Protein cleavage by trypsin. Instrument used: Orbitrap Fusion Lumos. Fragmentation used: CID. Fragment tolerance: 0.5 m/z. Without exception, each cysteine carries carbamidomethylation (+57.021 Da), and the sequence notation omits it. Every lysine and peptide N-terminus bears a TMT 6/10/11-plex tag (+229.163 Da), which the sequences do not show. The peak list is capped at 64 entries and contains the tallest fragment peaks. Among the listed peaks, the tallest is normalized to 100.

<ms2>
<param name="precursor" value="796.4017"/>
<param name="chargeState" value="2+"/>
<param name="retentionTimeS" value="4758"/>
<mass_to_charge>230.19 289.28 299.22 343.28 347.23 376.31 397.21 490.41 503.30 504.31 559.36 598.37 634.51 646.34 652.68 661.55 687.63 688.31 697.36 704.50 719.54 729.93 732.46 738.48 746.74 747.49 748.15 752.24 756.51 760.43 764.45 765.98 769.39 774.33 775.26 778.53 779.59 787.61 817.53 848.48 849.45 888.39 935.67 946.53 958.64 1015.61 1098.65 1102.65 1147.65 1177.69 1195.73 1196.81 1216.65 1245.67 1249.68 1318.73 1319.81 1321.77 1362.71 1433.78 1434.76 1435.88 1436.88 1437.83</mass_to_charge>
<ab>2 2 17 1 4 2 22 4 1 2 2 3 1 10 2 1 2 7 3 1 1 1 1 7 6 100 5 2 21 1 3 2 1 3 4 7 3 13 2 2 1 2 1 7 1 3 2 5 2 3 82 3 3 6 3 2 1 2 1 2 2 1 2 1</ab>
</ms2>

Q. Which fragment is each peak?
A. 347.23 [y3], 397.21 [b1], 559.36 [y5], 598.37 [y11²⁺], 646.34 [y6], 719.54 [b5-H3PO4], 747.49 [p-H3PO4²⁺], 775.26 [y7], 787.61 [p-H2O²⁺], 817.53 [b5], 848.48 [b6-H3PO4], 888.39 [y8], 935.67 [b7-H3PO4], 946.53 [b6], 1015.61 [b7-H2O], 1102.65 [a8], 1147.65 [b9-H3PO4], 1177.69 [y11-H2O], 1195.73 [y11], 1196.81 [y11+i], 1245.67 [b9], 1319.81 [b11-H3PO4]

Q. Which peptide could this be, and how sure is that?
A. S[Phospho]PPLLESPDATR, probability 99%

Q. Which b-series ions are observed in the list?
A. b1, b5, b6 and b9.

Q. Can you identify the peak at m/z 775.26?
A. What appears at m/z 775.26 is y7, namely the last 7 residues (ESPDATR), charge 1+.